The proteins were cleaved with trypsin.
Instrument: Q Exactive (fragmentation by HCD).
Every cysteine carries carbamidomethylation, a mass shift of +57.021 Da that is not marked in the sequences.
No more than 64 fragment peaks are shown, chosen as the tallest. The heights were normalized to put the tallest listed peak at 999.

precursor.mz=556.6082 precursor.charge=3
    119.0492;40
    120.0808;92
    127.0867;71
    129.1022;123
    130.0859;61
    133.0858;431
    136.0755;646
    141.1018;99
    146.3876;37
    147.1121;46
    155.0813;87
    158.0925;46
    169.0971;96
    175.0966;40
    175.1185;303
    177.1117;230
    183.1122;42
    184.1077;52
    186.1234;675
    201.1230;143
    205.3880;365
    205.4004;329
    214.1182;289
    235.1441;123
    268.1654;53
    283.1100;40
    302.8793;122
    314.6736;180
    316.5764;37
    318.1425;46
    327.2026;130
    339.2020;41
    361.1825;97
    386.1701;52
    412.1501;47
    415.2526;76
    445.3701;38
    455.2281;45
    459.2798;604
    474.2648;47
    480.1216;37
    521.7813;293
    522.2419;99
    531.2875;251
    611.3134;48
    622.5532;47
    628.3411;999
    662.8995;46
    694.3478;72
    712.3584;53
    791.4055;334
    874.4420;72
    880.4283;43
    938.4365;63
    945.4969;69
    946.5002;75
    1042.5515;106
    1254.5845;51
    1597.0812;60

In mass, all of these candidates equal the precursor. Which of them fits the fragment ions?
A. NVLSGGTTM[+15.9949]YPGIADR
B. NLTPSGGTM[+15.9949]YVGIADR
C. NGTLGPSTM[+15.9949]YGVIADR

A, NVLSGGTTM[+15.9949]YPGIADR. Tally of matched b and y ions: 11 for A, 4 for B and 3 for C.

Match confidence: 99%
Marked peaks: 127.09 -> internal PG-28, 136.08 -> imm Y, 155.08 -> internal PG, 158.09 -> y1-17, 175.12 -> y1, 183.11 -> internal LS-18, 186.12 -> a2, 201.12 -> internal LS, 214.12 -> b2, 268.17 -> internal PGI, 314.67 -> y6(2+), 318.14 -> internal YPG, 327.20 -> b3, 339.20 -> internal PGIA, 361.18 -> y3, 412.15 -> internal TM[+15.9949]Y, 474.26 -> y4, 531.29 -> y5, 611.31 -> b7-18, 628.34 -> y6, 712.36 -> b8-18, 791.41 -> y7, 874.44 -> y8-64, 938.44 -> y8, 1254.58 -> y12